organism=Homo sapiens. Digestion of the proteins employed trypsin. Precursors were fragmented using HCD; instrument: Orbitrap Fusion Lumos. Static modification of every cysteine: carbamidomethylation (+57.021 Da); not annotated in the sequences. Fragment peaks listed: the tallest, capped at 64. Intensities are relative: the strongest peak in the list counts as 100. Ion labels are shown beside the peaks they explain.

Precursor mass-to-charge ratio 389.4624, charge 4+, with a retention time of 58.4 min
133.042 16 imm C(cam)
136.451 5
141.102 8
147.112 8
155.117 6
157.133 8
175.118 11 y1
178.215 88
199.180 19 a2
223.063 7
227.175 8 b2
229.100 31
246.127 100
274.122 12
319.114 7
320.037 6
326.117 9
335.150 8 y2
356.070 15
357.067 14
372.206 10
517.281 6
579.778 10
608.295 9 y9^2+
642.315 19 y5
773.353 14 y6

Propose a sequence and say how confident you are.
LLLAEK(+114.04)MGHLCR
Posterior probability: 0.99

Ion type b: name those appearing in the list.
b2.

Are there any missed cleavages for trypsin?
No missed sites.

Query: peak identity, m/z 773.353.
The signal at m/z 773.353 corresponds to y6, namely the last 6 residues (MGHLCR), charge 1+.